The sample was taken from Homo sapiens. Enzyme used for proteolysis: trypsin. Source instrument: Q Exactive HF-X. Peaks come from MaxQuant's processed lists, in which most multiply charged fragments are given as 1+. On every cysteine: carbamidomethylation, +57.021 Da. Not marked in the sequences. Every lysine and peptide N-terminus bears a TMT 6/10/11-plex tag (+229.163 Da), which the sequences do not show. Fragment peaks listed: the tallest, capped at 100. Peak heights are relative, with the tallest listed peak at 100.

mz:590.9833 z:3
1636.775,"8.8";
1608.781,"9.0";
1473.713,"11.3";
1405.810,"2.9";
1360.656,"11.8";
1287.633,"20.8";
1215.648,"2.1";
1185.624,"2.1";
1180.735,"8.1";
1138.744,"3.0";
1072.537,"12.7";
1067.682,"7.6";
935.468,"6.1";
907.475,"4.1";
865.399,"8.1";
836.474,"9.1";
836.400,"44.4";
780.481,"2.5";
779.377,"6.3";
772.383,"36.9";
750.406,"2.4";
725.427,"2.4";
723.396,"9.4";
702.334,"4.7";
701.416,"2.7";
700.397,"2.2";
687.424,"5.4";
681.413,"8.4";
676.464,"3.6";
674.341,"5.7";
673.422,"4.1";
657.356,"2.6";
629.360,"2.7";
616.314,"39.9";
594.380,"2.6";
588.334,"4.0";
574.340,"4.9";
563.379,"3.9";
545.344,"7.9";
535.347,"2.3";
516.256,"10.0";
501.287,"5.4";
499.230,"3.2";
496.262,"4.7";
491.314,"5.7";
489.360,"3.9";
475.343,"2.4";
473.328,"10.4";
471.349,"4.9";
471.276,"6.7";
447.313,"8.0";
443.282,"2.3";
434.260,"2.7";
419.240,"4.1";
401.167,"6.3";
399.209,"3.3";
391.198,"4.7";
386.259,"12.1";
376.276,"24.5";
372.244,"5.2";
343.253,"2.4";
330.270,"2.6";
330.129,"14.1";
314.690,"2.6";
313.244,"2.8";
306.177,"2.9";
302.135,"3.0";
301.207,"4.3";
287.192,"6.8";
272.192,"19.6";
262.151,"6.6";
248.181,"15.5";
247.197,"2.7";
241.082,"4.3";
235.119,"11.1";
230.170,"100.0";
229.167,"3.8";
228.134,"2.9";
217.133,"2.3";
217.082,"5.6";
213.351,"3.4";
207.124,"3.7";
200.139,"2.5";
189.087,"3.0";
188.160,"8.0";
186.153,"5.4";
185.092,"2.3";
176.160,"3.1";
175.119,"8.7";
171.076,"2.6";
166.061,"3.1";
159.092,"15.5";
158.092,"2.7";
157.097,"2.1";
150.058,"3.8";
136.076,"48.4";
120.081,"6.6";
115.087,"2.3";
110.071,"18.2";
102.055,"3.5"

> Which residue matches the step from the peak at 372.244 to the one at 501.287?
A difference of 129.043 is observed; it matches glutamate (E), residue mass 129.043.

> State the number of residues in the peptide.
Number of residues: 12.

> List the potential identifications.
1. AAEDYGVIKTDM | confident, 99%

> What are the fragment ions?
150.058 y1 | 723.396 y4 | 836.474 y5 | 301.207 b1 | 372.244 b2 | 501.287 b3 | 616.314 b4 | 779.377 b5 | 836.400 b6 | 935.468 b7 | 1405.810 b9 | 907.475 a7 | 574.340 KTD internal | 687.424 IKTD internal | 102.055 E immonium | 136.076 Y immonium | 230.170 tag ion

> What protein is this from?
Transgelin (TAGLN, Q01995), residues 100 to 111.

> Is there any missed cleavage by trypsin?
1, after K9.

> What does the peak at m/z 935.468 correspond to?
m/z 935.468 corresponds to b7, i.e. the first 7 residues (AAEDYGV), charge 1+.